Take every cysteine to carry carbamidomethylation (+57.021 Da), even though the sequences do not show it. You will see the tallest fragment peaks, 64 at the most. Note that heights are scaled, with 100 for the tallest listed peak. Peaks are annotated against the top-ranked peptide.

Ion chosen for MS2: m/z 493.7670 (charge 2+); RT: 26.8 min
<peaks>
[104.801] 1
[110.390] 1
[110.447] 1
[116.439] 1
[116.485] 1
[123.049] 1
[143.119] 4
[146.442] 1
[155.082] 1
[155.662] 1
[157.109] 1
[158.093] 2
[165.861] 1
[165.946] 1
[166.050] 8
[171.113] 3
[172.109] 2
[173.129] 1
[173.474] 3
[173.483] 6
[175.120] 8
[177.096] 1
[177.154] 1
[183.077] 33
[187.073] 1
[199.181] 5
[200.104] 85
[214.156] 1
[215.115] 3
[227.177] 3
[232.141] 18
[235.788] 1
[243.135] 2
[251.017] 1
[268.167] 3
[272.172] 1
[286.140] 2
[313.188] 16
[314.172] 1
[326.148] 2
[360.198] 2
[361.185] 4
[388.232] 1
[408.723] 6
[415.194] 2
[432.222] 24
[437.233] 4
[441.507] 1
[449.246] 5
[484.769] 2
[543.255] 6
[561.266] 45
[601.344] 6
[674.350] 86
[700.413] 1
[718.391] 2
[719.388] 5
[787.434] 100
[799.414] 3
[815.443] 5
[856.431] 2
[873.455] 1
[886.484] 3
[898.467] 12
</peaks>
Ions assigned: 175.120 (y1 +R), 232.141 (y2 +G), 361.185 (y3 +E), 432.222 (y4 +A), 561.266 (y5 +E), 674.350 (y6 +L), 787.434 (y7 +I), 200.104 (b2 +AQ), 313.188 (b3 +I), 157.109 (y1-18), 158.093 (y1-17), 215.115 (y2-17), 415.194 (y4-17), 543.255 (y5-18), 898.467 (y8-17), 449.246 (y8-18(2+)), 183.077 (b2-17), 172.109 (a2), 187.073 (internal-EG), 199.181 (internal-IL-28), 227.177 (internal-IL), 243.135 (internal-LE), 314.172 (internal-LEA)
Suggested sequence: AQILEAEGR
Confidence in the match: 99%
PTMs: none | Molecular formula: C41H71N13O15 | Cleavages seen: 7 of 8 | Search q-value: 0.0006 | Species: Nitratidesulfovibrio vulgaris | Order not shown by the fragments: A1-Q2

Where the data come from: Sample organism: Nitratidesulfovibrio vulgaris str. Hildenborough. The study examines how the sulfonamide antibiotic sulfamethoxazole (SMX) affects the physiology and proteome of the sulfate-reducing bacterium Nitratidesulfovibrio vulgaris Hildenborough, which transforms SMX anaerobically. Triplicate cultures grown on hydrogen plus acetate with sulfate, with or without 100 µM SMX, and SMX cultures grown with lactate and sulfate were harvested in stationary phase for label-free shotgun proteomics. The sample: strain: Hildenborough DSM 644; material: whole cell pellet; treatment: no sulfamethoxazole; dose: 0 µM; medium: hydrogen, acetate, sulfate; time: day 31, late stationary phase; extract: tryptic digest of crude extract. Proteolysis was carried out with trypsin. Tandem mass spectra were obtained on Orbitrap Fusion by means of HCD fragmentation.